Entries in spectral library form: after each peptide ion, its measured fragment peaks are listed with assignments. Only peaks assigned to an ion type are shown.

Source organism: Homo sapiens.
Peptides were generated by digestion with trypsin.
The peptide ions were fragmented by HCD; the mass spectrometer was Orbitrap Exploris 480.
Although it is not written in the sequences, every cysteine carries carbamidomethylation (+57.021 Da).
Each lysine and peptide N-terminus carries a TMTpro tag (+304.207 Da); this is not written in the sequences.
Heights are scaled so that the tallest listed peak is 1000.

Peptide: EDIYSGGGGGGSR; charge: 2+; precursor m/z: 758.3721
112.087=152 immonium R-NH3
136.076=120 immonium Y
158.092=169 y1-NH3
175.119=466 y1
245.125=57 y2-NH3
302.146=46 y3-NH3
305.214=171 intact tag
359.167=62 y4-NH3
376.194=57 y4
406.262=66 a1
416.189=47 y5-NH3
433.214=56 y5
434.257=123 b1
473.210=57 y6-NH3
490.236=67 y6
530.231=58 y7-NH3
547.259=77 y7
549.284=481 b2
587.253=96 y8-NH3
604.279=129 y8
662.367=198 b3
674.284=95 y9-NH3
691.311=194 y9
825.430=108 b4
837.347=70 y10-NH3
854.374=246 y10
912.465=62 b5
949.451=58 y11-H2O
967.459=1000 y11
1065.458=57 y12-NH3
1082.486=251 y12
Chance of being right: 99%

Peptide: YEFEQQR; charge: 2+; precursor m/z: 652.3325
112.087=137 immonium R-NH3
120.081=233 immonium F
136.075=395 immonium Y
158.092=241 y1-NH3
175.119=1000 y1
286.151=185 y2-NH3
303.177=128 y2
305.214=197 intact tag
414.209=108 y3-NH3
431.235=438 y3
440.282=101 a1
468.277=211 b1
560.276=91 y4
597.319=443 b2
690.318=100 y5-NH3
707.346=410 y5
716.393=84 a3
744.388=258 b3
836.389=96 y6
873.427=242 b4
1001.490=78 b5
Chance of being right: 99%

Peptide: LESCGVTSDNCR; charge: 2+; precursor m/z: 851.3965
112.087=64 immonium R-NH3
158.092=66 y1-NH3
175.119=261 y1
275.081=40 int. NC
305.214=168 intact tag
318.123=96 y2-NH3
335.149=85 y2
390.303=166 a1
418.298=248 b1
432.165=165 y3-NH3
449.192=1000 y3
519.346=39 a2
547.192=44 y4-NH3
547.341=196 b2
564.219=62 y4
634.220=30 y5-NH3
634.373=90 b3
651.251=68 y5
735.272=41 y6-NH3
752.299=102 y6
766.412=68 a4
794.405=96 b4
908.388=114 y8
922.499=67 a6
950.493=89 b6
1051.540=31 b7
1068.420=76 y9
1155.451=300 y10
1253.601=52 b9
1266.483=41 y11-H2O
1284.494=165 y11
Chance of being right: 99%